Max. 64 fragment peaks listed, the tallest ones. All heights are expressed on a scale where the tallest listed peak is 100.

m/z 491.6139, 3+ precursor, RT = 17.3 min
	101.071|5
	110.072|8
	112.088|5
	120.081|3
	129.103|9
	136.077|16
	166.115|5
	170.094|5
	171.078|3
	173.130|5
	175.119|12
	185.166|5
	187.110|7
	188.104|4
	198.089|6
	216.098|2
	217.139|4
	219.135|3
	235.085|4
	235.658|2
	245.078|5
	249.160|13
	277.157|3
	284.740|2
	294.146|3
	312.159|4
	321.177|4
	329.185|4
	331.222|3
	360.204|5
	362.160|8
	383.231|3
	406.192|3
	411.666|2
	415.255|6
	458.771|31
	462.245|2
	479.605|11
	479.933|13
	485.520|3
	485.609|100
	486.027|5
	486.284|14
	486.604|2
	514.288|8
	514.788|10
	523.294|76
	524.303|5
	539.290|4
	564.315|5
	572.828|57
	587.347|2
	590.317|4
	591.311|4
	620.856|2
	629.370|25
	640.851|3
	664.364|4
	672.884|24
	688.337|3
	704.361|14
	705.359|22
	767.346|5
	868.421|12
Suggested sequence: QSLVESLQKERR - confident, 99%
Share of listed intensity explained: 61%
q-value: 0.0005
Protein match: Formate dehydrogenase subunit beta (SAMN02745219_00997, A0A1M6DTW8)
Observed mass: 1471.820 Da
Fragment annotation: {"a1+": 101.071, "imm. R-NH3": 112.088, "y2++": 166.115, "y1+": 175.119, "a2+": 188.104, "b2-H2O+": 198.089, "b2+": 216.098, "b3-NH3+": 312.159, "b3+": 329.185, "y2+": 331.222, "y6++": 415.255, "y7++": 458.771, "precursor-H2O+++": 485.609, "y8-H2O++": 514.288, "y8-H2O++ 13C": 514.788, "y8++": 523.294, "b5-H2O+": 539.290, "y9-NH3++": 564.315, "y9++": 572.828, "y10-NH3++": 620.856, "y10++": 629.370, "b11-H2O++": 640.851, "y11++": 672.884}

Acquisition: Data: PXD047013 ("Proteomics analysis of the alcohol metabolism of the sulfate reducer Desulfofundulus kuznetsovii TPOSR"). Taxon: Desulfofundulus sp. TPOSR. Experimental condition: strain: TPOSR (DSM 110707); genome: GCF_011393055.1; material: cells; treatment: lactate (20 mM) as electron donor; time: mid-exponential phase. The proteins were cleaved with trypsin. Tandem mass spectra were obtained on Orbitrap Exploris 480 by means of HCD fragmentation.